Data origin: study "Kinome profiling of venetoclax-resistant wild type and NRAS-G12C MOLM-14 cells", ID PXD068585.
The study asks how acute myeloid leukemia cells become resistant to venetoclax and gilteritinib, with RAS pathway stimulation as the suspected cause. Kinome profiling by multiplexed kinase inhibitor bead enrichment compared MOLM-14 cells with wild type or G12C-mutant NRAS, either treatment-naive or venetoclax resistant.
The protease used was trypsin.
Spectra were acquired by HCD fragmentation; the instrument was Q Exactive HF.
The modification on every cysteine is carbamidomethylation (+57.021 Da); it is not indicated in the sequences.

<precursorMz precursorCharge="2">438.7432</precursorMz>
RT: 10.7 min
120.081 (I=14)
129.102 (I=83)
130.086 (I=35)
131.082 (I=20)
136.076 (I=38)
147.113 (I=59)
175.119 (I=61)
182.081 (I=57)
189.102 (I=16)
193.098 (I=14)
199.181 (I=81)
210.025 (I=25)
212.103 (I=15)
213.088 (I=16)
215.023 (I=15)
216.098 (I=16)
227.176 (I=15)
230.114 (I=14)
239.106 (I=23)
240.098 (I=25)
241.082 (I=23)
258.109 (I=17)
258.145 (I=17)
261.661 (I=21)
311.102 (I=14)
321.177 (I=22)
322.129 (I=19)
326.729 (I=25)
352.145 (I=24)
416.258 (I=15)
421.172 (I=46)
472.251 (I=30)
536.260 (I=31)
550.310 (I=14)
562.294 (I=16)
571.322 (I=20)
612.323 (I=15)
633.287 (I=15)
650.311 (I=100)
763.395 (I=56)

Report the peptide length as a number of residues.
8 residues in total.

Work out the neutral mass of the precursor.
Computed: 875.472 Da. Method: (m/z − 1.00728) × 2.

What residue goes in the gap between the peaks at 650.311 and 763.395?
Observed 113.084, residue mass 113.084, matched to leucine or isoleucine (L/I).

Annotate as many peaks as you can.
147.113 [y_1 +K]; 321.177 [y_3 +SS]; 650.311 [y_6 +NSQ]; 763.395 [y_7 +L]; 227.176 [b_2 +IL]; 129.102 [y_1-H2O]; 130.086 [y_1-NH3]; 633.287 [y_6-NH3]; 199.181 [a_2]

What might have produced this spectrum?
- ILNSQSSK [high]

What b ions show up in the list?
b2.

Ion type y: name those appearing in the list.
y1, y3, y6 and y7.

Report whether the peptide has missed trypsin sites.
No site was missed.